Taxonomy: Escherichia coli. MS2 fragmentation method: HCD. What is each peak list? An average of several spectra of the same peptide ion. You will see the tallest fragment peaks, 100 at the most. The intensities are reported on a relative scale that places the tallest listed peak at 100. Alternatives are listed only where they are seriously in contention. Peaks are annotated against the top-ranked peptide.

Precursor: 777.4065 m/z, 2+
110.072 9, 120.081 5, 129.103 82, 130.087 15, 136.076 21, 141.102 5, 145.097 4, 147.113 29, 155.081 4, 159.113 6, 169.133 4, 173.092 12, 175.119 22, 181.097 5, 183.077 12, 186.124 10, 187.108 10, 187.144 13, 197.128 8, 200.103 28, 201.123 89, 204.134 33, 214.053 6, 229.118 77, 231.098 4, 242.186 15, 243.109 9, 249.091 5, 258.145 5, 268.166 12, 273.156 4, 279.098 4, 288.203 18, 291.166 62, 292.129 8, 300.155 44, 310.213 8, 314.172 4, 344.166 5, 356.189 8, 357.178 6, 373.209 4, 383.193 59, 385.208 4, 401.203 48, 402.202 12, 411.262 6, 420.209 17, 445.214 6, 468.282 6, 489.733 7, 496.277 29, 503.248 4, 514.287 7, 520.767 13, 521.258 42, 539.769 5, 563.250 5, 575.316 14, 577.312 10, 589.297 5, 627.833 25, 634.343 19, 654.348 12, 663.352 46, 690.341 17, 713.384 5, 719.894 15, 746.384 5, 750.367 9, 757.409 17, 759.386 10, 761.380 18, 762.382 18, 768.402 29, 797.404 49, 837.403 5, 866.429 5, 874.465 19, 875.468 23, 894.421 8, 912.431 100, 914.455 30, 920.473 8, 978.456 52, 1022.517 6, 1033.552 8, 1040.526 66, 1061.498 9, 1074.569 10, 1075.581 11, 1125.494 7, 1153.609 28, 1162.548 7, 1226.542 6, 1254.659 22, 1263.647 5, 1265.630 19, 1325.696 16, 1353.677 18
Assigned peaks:
147.11  y1
204.13  y2
291.17  y3
420.21  y4
521.26  y5
634.34  y6
797.40  y7
912.43  y8
1040.53  y9
520.77  y9(2+)
1153.61  y10
577.31  y10(2+)
1254.66  y11
627.83  y11(2+)
1325.70  y12
663.35  y12(2+)
719.89  y13(2+)
229.12  b2
300.16  b3
401.20  b4
514.29  b5
757.41  b7
920.47  b8
1033.55  b9
1263.65  b11
129.10  y1-H2O
130.09  y1-NH3
186.12  y2-H2O
187.11  y2-NH3
273.16  y3-H2O
402.20  y4-H2O
503.25  y5-H2O
894.42  y8-H2O
1022.52  y9-H2O
654.35  y12-H2O(2+)
383.19  b4-H2O
496.28  b5-H2O
201.12  a2
373.21  a4
768.40  precursor-H2O(2+)
145.10  int. AT-CO
155.08  int. AT-H2O
173.09  int. AT
231.10  int. TE
242.19  int. LK
279.10  int. N[+0.9840]Y
136.08  imm Y
Proposed peptide: DIATLKN[+0.9840]YITESGK
Reliability: high
PTMs: deamidation on N7
Formula: C68H112N16O25
Calculated monoisotopic mass: 1552.7985 Da
Bonds covered: 13 of 13
Protein match: Small ribosomal subunit protein bS18 (rpsR, P0A7T7)
Position in protein: 25-38
Residues whose order the peaks leave open: none